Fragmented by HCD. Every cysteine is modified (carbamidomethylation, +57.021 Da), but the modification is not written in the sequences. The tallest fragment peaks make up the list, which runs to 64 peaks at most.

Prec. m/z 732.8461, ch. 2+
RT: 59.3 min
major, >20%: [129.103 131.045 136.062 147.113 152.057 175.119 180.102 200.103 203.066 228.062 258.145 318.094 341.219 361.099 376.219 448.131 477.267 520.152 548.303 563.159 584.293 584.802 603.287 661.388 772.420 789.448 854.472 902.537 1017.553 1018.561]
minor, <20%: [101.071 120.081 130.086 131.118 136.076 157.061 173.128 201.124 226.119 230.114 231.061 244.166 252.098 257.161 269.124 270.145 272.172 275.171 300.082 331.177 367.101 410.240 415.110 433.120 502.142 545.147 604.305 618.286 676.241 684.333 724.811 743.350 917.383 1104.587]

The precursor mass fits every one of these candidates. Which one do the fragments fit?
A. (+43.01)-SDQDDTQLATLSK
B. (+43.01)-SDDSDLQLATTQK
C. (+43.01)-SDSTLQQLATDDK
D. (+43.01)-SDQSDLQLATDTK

B fits best.

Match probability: 99%
Annotated peaks: 101.07 imm(Q), 129.10 y1-H2O, 130.09 y1-NH3, 131.05 b1, 147.11 y1, 203.07 int. DS, 228.06 b2-H2O, 230.11 int. TQ, 231.06 int. DD, 257.16 y2-H2O, 258.15 y2-NH3, 275.17 y2, 300.08 int. DDS-H2O, 318.09 int. DDS, 361.10 b3, 376.22 y3, 433.12 int. DDSD, 448.13 b4, 477.27 y4, 545.15 b5-H2O, 548.30 y5, 563.16 b5, 661.39 y6, 676.24 b6, 772.42 y7-NH3, 789.45 y7, 902.54 y8, 917.38 b8, 1017.55 y9, 1018.56 y9 M+1, 1104.59 y10